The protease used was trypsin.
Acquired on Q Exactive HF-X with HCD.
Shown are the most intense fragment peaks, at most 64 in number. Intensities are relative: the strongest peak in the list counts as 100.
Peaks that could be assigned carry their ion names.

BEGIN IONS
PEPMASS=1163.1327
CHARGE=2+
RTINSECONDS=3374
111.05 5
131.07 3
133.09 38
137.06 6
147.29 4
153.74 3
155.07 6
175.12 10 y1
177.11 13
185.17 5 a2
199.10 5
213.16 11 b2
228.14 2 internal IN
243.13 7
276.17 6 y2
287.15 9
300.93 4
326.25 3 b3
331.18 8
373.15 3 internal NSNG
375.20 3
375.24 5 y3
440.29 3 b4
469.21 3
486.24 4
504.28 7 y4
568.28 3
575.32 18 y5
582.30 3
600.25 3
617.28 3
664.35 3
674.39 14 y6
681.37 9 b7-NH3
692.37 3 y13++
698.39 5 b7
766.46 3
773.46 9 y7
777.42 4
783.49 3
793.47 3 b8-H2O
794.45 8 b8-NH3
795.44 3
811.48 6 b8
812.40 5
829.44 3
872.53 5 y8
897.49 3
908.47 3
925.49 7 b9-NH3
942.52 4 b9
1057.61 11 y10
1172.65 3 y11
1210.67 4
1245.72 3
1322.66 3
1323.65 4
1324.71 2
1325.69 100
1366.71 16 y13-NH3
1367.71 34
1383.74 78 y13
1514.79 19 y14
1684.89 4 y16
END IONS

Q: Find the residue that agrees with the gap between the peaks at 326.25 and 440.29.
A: The gap comes to 114.04. The residue that fits is asparagine (N), residue mass 114.04.

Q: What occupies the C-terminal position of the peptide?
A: R (arginine).

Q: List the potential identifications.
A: VLINSNGLMPNDGQVVVAEVTR
Certainty: 0.99

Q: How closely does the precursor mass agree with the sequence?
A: With a calculated m/z of 1163.1152, the error comes to +15.1 ppm.